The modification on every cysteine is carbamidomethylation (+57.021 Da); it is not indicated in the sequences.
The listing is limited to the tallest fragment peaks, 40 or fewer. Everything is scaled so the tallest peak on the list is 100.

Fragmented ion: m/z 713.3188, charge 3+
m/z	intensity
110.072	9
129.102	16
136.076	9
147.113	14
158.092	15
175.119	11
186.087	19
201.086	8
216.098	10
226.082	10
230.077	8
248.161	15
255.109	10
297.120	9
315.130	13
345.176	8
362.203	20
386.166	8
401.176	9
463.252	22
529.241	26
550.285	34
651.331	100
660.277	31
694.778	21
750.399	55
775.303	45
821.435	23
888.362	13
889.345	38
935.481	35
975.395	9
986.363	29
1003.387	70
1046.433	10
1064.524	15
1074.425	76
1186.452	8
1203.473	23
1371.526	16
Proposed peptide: DREQMDNNAENAVTSTNTK
Confidence in the match: very high
PTMs: none
Chemical formula: C82H136N28O37S
Calculated monoisotopic mass: 2136.9342 Da
Error: +0.2 ppm
Backbone bonds with an ion: 16 of 18
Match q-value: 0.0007
Taxon: Spodoptera frugiperda
Stretches of unproven order: D1-E3
Assignments: 147.113 -> y1; 248.161 -> y2; 362.203 -> y3; 463.252 -> y4; 550.285 -> y5; 651.331 -> y6; 750.399 -> y7; 821.435 -> y8; 935.481 -> y9; 1064.524 -> y10; 401.176 -> b3; 529.241 -> b4; 660.277 -> b5; 775.303 -> b6; 889.345 -> b7; 1003.387 -> b8; 1074.425 -> b9; 1203.473 -> b10; 694.778 -> b12^2; 129.102 -> y1-H2O; 345.176 -> y3-NH3; 255.109 -> b2-NH3; 986.363 -> b8-NH3; 1186.452 -> b10-NH3; 1371.526 -> b12-NH3; 975.395 -> a8; 1046.433 -> a9; 158.092 -> internal NA-CO; 186.087 -> internal NA; 201.086 -> internal AE; 216.098 -> internal TN; 230.077 -> internal DN; 297.120 -> internal NAE-H2O; 315.130 -> internal NAE; 386.166 -> internal AENA

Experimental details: The study covers Spodoptera frugiperda and Trichoplusia ni. Conditions of this sample: strain: Sf21; material: cells; extract: tryptic peptides, high pH reversed-phase prefractionated; method: MaxQuant Andromeda peak list, HCD FTMS. Protein digestion was performed with trypsin. The software merged each recognised isotope cluster into one peak at charge 1.